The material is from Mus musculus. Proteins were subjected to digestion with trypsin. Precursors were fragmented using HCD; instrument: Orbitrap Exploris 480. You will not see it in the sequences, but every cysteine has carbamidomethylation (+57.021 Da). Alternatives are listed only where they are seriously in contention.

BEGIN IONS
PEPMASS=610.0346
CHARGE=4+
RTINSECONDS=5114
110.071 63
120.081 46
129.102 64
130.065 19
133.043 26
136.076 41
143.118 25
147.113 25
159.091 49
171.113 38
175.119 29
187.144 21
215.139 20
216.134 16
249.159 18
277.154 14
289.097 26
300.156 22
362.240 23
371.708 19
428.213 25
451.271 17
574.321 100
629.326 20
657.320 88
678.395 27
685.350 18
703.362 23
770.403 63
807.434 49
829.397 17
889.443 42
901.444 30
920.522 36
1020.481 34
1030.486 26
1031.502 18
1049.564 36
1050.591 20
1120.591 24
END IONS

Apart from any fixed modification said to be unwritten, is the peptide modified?
Negative.

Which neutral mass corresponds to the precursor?
From (m/z − 1.00728) × 4 we get 2436.109 Da.

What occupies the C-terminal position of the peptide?
Lysine [K].

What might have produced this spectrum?
* LEREEIMECQVMWEPDSKK: 0.99

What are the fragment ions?
129.102  y1-H2O+
133.043  imm C(cam)
147.113  y1+
159.091  imm W
215.139  a2+
216.134  int(SK)
289.097  int(CQ)
362.240  y3+
428.213  int(PDSK)
574.321  y5+
629.326  a5+
657.320  b5+
685.350  y6-H2O+
703.362  y6+
770.403  b6+
889.443  y7+
901.444  b7+
1020.481  y8+
1030.486  b8+

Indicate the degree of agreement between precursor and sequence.
The computed m/z is 610.0354; the error is therefore -1.3 ppm.

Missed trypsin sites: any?
The missed-cleavage count is 2, with no cut after R3 and K18.

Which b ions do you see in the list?
b5, b6, b7 and b8.